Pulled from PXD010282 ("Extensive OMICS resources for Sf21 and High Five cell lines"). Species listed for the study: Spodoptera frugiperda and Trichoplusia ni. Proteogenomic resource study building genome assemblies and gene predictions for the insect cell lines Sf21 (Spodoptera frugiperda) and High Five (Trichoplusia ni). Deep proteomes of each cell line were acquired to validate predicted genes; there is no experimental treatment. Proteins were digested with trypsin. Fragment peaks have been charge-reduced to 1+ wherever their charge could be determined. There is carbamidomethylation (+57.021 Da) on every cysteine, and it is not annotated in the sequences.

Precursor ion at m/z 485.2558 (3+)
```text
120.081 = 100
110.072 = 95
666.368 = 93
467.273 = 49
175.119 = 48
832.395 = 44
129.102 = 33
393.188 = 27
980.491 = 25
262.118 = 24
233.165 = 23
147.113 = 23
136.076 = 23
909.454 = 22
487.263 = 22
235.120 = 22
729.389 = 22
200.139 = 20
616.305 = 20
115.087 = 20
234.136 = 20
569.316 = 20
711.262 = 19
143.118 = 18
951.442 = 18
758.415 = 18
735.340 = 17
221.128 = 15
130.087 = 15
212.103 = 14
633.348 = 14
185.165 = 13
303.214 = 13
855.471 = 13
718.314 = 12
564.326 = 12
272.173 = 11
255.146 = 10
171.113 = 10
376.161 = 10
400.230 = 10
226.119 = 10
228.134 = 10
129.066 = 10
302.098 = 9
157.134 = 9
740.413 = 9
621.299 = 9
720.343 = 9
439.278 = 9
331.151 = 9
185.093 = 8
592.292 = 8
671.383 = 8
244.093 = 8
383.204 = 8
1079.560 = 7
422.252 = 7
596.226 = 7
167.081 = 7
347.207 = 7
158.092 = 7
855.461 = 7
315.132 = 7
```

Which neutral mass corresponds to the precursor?
M = (m/z − 1.00728) × 3 = 1452.746 Da.

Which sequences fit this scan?
GGFIVAGADPHEKR (0.99)

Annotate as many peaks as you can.
110.072 -> immonium H, 120.081 -> immonium F, 158.092 -> y1-NH3, 175.119 -> y1, 228.134 -> int. VAG, 244.093 -> int. GAD, 262.118 -> b3, 303.214 -> y2, 315.132 -> int. AGAD, 569.316 -> y4, 666.368 -> y5, 909.454 -> y8, 980.491 -> y9, 1079.560 -> y10